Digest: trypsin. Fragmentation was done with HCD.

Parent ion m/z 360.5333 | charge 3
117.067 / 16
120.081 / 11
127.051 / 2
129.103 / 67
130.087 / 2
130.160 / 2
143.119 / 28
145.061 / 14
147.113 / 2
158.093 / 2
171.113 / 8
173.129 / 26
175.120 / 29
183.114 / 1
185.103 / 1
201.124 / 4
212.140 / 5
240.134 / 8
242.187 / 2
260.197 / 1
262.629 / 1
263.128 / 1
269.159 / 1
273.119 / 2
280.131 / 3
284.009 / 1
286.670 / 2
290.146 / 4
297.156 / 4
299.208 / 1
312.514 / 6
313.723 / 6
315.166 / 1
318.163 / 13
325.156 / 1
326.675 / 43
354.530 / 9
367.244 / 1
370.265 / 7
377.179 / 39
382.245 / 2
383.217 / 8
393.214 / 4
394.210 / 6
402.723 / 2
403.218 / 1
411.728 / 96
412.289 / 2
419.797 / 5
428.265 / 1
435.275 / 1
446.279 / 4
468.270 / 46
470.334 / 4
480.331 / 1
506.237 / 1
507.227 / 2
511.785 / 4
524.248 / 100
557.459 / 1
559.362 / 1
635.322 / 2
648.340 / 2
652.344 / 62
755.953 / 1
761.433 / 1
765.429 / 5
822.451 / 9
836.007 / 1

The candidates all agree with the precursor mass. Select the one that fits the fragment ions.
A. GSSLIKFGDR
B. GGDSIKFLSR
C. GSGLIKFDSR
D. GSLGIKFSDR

Choice D, GSLGIKFSDR.

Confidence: 99%
What each peak is:
* 524.25 = y4
* 411.73 = y7++
* 652.34 = y5
* 468.27 = y8++
* 326.68 = y5++
* 377.18 = y3
* 175.12 = y1
* 143.12 = internal LG-CO
* 173.13 = internal SL-CO
* 117.07 = a2
* 145.06 = b2
* 318.16 = y5-NH3++
* 120.08 = imm(F)
* 822.45 = y7
* 354.53 = p-H2O+++
* 383.22 = y6++
* 171.11 = internal LG
* 240.13 = b3-H2O
* 312.51 = y8+++
* 765.43 = y6
* 201.12 = internal SL
* 290.15 = y2
* 511.79 = y9++
* 446.28 = internal GIKF
* 297.16 = b4-H2O
* 635.32 = y5-NH3
* 242.19 = internal IK
* 158.09 = y1-NH3
* 127.05 = b2-H2O
* 402.72 = y7-H2O++
* 273.12 = y2-NH3
* 403.22 = y7-NH3++
* 506.24 = y4-H2O
* 183.11 = internal SL-H2O
* 262.63 = y4++
* 315.17 = b4
* 299.21 = internal GIK